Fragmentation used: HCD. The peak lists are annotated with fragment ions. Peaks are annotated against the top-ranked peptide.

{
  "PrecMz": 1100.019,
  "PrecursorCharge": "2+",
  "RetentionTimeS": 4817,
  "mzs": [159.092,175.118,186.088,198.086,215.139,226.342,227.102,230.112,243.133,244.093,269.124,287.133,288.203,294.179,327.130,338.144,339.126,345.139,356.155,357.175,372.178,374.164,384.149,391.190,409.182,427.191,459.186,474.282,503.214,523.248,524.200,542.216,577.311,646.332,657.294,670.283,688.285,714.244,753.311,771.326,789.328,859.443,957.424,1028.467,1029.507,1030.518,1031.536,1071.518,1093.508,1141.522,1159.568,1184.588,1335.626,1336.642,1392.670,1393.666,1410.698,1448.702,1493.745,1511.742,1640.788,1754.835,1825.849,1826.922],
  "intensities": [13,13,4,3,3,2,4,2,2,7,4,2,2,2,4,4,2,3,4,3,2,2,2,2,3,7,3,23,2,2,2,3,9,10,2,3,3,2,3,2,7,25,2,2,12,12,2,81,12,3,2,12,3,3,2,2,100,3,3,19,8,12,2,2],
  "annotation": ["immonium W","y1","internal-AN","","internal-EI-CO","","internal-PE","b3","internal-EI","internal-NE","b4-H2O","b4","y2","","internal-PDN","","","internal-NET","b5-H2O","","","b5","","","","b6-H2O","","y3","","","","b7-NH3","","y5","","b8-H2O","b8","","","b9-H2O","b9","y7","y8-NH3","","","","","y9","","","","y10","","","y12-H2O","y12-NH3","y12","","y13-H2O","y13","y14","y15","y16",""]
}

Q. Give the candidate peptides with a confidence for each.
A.
1. SAAGSANETPEIPDNVGDWLR - 99%

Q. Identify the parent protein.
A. Mitochondrial import receptor subunit TOM6 homolog (TOMM6, Q96B49), residues 9 to 29.

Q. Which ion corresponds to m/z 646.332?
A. m/z: 646.332 | Ion: y5 | Description: the last 5 residues (GDWLR), charge 1+

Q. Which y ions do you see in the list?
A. y1, y2, y3, y5, y7, y9, y10, y12, y13, y14, y15 and y16.

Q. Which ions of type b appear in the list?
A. b3, b4, b5, b8 and b9.